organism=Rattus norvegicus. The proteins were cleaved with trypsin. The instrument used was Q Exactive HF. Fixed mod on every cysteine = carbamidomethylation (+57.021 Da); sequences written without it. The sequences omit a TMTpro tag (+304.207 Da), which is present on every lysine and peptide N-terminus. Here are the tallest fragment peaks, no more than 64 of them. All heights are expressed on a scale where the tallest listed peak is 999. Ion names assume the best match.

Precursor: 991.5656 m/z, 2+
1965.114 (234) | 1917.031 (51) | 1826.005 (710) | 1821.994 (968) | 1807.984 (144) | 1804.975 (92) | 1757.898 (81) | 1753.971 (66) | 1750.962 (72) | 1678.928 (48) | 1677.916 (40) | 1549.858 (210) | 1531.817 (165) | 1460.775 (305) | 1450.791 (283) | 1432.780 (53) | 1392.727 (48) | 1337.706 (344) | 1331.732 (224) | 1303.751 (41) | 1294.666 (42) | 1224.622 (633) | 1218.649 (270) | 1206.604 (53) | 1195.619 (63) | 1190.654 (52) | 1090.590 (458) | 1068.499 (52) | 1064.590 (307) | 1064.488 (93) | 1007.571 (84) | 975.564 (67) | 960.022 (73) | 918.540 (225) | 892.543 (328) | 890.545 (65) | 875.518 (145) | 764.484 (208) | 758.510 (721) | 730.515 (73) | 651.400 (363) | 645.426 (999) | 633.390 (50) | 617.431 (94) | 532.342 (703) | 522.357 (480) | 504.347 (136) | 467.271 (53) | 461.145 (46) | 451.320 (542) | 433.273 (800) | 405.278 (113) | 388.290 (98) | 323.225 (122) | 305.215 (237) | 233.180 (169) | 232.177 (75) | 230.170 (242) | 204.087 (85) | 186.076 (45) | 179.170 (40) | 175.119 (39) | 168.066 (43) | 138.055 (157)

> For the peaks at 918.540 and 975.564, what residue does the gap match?
The difference is 57.024, which corresponds to glycine (G), residue mass 57.021.

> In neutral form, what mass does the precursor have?
M = (m/z − 1.00728) × 2 = 1981.117 Da.

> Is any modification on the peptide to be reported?
None to report.

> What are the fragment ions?
ion	m/z
y1	451.32
y2	522.36
y3	651.40
y4	764.48
y5	892.54
y6	1007.57
y7	1064.59
y8	1224.62
y9	1337.71
y10	1450.79
y11	1549.86
b1	433.27
b2	532.34
b3	645.43
b4	758.51
b5	918.54
b6	975.56
b7	1090.59
b8	1218.65
b9	1331.73
b10	1460.78
b11	1531.82
y3-H2O	633.39
y5-NH3	875.52
y8-H2O	1206.60
y10-H2O	1432.78
a1	405.28
a2	504.35
a3	617.43
a4	730.52
a5	890.55
a8	1190.65
internal CGDQ	461.15
intact tag	305.22

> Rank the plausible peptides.
QVLICGDQLEAK
Chance of being right: 0.99

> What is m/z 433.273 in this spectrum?
Identity of m/z 433.273: b1 - the first residue (Q), charge 1+.

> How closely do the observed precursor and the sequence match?
That is an error of +0.2 ppm, since the calculated m/z is 991.5654.

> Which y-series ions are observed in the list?
y1, y2, y3, y4, y5, y6, y7, y8, y9, y10 and y11.

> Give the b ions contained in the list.
b1, b2, b3, b4, b5, b6, b7, b8, b9, b10 and b11.